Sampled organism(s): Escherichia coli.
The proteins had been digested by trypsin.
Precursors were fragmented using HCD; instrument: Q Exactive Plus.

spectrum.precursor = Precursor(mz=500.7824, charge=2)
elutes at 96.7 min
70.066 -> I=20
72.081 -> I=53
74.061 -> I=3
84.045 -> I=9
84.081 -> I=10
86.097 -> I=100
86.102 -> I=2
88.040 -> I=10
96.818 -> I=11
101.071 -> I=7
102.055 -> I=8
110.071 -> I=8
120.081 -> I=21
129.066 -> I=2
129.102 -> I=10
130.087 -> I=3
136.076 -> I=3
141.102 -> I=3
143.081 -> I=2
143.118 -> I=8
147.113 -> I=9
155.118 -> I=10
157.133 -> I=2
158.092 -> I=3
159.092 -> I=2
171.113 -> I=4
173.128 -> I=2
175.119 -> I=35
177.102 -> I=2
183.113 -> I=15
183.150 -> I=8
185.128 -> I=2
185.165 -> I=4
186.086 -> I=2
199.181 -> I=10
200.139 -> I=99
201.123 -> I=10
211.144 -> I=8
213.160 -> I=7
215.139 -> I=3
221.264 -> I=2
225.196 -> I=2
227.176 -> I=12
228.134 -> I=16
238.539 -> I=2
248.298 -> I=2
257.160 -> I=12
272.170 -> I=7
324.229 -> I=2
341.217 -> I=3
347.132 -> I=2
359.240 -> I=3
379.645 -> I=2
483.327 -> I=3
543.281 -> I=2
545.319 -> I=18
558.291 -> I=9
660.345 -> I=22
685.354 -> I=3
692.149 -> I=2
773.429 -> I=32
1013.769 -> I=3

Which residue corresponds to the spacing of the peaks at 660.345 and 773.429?
The residue matching the gap of 113.084 is leucine or isoleucine (L/I), residue mass 113.084.

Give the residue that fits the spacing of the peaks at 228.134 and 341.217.
Here the gap is 113.083, a match for leucine or isoleucine (L/I) with its residue mass of 113.084.

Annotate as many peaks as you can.
  175.12 y1
  359.24 y3
  545.32 y4
  660.35 y5
  773.43 y6
  228.13 b2
  341.22 b3
  158.09 y1-NH3
  200.14 a2
  157.13 int(AL-CO)
  185.13 int(AL)
  199.18 int(IL-CO)
  227.18 int(IL)
  86.10 immonium L/I
  88.04 immonium D
  159.09 immonium W

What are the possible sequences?
NILDWALR (prob. 99%)

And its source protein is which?
Uncharacterized protein YegU (yegU, P76418), residues 88 to 95.

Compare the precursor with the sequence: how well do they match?
m/z calculated: 500.7824. Resulting error: +0.1 ppm.

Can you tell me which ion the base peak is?
The identity of the m/z 86.097 peak is immonium L/I: the immonium ion of leucine or isoleucine.